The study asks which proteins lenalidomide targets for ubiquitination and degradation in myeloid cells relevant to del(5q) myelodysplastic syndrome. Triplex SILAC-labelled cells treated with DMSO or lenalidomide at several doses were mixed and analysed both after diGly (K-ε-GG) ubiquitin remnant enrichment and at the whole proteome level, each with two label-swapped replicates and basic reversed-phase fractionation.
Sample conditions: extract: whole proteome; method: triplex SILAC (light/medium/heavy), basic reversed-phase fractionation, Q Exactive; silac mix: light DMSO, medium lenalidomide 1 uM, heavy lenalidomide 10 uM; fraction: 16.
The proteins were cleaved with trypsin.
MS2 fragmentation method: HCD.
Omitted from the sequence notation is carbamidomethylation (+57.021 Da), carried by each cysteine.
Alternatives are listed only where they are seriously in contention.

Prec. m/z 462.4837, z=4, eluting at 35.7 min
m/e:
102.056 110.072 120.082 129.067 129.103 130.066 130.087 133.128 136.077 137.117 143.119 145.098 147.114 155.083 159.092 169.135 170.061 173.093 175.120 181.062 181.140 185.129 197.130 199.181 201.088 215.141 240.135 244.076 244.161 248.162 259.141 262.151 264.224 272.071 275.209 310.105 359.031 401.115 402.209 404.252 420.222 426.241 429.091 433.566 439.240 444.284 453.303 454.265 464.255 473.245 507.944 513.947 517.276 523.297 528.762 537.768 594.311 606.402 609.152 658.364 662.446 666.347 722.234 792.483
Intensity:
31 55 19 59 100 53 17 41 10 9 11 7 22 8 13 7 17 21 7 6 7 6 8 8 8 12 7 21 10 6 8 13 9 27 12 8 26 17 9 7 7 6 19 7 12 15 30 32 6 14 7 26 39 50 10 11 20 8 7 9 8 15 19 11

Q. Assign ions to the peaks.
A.
147.114 y(1)
275.209 y(2)
404.252 y(3)
666.347 y(5)
402.209 y(6)++
473.245 y(8)++
537.768 y(9)++
594.311 y(10)++
658.364 y(11)++
439.240 y(11)+++
129.103 y(1)-H2O
130.087 y(1)-NH3
528.762 y(9)-H2O++
272.071 b(2)-H2O
401.115 b(3)-H2O
102.056 a(1)
110.072 immonium H
120.082 immonium F

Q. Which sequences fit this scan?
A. ECEIKLEAAHFDEKK
Estimated confidence: 99%

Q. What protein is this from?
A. Probable ATP-dependent RNA helicase DDX49 (DDX49, Q9Y6V7), residues 394 to 408.

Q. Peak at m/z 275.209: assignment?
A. The signal at m/z 275.209 corresponds to y(2), namely the last 2 residues (KK), charge 1+.